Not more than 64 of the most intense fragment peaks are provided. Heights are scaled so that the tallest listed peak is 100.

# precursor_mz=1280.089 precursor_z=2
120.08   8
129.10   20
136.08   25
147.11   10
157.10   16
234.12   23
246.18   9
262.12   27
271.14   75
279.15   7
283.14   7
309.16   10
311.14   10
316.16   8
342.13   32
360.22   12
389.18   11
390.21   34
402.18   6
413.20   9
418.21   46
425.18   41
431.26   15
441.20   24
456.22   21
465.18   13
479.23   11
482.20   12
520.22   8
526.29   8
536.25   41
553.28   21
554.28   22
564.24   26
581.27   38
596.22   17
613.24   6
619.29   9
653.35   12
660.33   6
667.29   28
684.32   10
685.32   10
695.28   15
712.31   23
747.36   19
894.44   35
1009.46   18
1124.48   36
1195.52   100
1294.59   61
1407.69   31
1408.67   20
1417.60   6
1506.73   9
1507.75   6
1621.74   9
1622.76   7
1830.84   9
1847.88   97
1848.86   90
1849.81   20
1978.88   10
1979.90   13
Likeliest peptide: GVNFYMPEDVLVADDFSNDANVK - 0.99
Modified residues: none
Molecular formula: C113H167N27O39S
Calculated monoisotopic mass: 2558.1635 Da
Intensity explained: 71%
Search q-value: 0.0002
Source protein: Phosphoglycerate kinase (pgk, P40924)
Location: 257-279
Observed mass: 2558.163 Da
Order not shown by the fragments: G1-V2, P7-D9, N18-D19
Labelled peaks: 120.08 -> imm(F) | 129.10 -> a2 | 136.08 -> imm(Y) | 147.11 -> y1 | 157.10 -> b2 | 234.12 -> int NF-CO | 246.18 -> y2 | 262.12 -> int NF | 271.14 -> b3 | 283.14 -> int FY-CO | 311.14 -> int FY | 342.13 -> int PED | 360.22 -> y3 | 390.21 -> a4 | 418.21 -> b4 | 425.18 -> int NFY | 431.26 -> y4 | 441.20 -> int PEDV | 553.28 -> a5 | 554.28 -> int PEDVL | 564.24 -> b5-NH3 | 581.27 -> b5 | 653.35 -> int PEDVLV | 660.33 -> y6 | 684.32 -> a6 | 695.28 -> b6-NH3 | 712.31 -> b6 | 747.36 -> y7 | 894.44 -> y8 | 1009.46 -> y9 | 1124.48 -> y10 | 1195.52 -> y11 | 1294.59 -> y12 | 1407.69 -> y13 | 1506.73 -> y14 | 1830.84 -> y17-NH3 | 1847.88 -> y17

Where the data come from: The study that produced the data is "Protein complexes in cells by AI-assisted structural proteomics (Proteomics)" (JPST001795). The sample originates from Bacillus subtilis subsp. subtilis str. 168. Sample conditions: strain: 168. Digestion protease: trypsin. The mass spectrometer used for acquisition was Q Exactive.